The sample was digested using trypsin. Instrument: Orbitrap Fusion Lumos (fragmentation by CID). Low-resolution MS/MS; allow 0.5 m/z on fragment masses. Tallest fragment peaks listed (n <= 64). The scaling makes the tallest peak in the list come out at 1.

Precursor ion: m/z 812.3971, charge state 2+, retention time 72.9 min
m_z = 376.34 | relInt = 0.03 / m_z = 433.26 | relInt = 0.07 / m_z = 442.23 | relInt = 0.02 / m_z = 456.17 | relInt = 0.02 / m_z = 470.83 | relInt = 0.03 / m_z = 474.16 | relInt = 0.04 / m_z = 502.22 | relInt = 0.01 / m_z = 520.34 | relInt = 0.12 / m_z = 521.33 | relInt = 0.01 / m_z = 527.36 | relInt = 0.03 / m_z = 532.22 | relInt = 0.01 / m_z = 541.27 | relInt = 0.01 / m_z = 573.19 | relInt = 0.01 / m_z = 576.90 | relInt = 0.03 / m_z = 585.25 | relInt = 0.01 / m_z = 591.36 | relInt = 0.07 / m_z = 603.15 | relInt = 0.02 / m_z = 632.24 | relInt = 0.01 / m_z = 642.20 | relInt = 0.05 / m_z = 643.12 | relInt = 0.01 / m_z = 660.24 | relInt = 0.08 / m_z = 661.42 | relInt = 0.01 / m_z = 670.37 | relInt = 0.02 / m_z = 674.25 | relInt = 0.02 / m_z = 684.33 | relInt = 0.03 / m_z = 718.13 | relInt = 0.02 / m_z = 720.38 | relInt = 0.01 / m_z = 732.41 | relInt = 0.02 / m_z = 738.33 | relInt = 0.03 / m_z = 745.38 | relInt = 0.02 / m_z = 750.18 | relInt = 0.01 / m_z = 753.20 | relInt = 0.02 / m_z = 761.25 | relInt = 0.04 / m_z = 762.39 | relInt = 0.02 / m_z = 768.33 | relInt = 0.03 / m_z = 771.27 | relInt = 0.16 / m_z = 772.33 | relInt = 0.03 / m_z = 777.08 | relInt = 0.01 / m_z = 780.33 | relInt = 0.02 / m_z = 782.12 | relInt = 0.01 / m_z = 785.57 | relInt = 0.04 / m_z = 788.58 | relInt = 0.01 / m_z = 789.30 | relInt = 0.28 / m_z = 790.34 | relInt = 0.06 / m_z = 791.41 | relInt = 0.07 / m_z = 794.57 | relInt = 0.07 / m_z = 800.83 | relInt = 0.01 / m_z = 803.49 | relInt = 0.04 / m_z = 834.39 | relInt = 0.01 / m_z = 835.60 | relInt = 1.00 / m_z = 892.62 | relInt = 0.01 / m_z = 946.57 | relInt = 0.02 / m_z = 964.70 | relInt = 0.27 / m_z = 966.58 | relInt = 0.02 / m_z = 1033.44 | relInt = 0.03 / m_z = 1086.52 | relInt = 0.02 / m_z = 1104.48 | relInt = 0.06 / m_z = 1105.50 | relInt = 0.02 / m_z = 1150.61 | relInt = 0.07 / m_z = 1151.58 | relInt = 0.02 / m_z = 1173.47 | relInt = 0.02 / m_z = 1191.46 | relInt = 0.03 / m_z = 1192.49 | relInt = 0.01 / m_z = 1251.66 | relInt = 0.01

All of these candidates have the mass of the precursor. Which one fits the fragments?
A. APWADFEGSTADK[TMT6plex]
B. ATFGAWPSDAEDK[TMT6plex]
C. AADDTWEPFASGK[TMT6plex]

The answer is AADDTWEPFASGK[TMT6plex], option C. The b and y ion matches total 4 for A, 2 for B and 17 for C.

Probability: 0.99
Matched peaks: 376.34 y1; 433.26 y2; 474.16 b5; 520.34 y3; 521.33 y3 iso1; 591.36 y4; 642.20 b6-H2O; 643.12 b6-H2O iso1; 660.24 b6; 661.42 b6 iso1; 738.33 y5; 771.27 b7-H2O; 772.33 b7-H2O iso1; 789.30 b7; 790.34 b7 iso1; 803.49 parent-H2O++; 835.60 y6; 946.57 y7-H2O; 964.70 y7; 1033.44 b9; 1104.48 b10; 1105.50 b10 iso1; 1150.61 y8; 1151.58 y8 iso1; 1191.46 b11; 1192.49 b11 iso1